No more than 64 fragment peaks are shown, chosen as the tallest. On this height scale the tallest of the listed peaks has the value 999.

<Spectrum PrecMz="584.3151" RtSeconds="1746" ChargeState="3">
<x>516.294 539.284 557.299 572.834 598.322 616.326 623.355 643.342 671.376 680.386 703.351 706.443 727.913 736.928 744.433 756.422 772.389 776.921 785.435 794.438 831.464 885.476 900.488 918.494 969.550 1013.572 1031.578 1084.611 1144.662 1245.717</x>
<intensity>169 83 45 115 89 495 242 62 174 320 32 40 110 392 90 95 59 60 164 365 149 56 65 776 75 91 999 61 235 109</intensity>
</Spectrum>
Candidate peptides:
* YDLNTIISSKPKDEK: 99%
Mods: none
Calculated monoisotopic mass: 1749.9149 Da
Error: +4.9 ppm
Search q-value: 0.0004
Precursor neutral mass: 1749.923 Da
Order not fixed by the main ion series: P11-K15
Annotation: 616.326 y(5), 744.433 y(6), 831.464 y(7), 918.494 y(8), 1031.578 y(9), 516.294 y(9)²⁺, 1144.662 y(10), 572.834 y(10)²⁺, 1245.717 y(11), 623.355 y(11)²⁺, 680.386 y(12)²⁺, 736.928 y(13)²⁺, 794.438 y(14)²⁺, 598.322 y(5)-H2O, 900.488 y(8)-H2O, 1013.572 y(9)-H2O, 671.376 y(12)-H2O²⁺, 727.913 y(13)-H2O²⁺, 785.435 y(14)-H2O²⁺

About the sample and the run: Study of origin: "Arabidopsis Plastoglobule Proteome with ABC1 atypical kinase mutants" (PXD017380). Sample: Arabidopsis thaliana. Recorded for this sample: strain: Col-0; time: 2.5 weeks growth; medium: soil, 16 hour photoperiod. Proteins were subjected to digestion with trypsin. Source instrument: Q Exactive.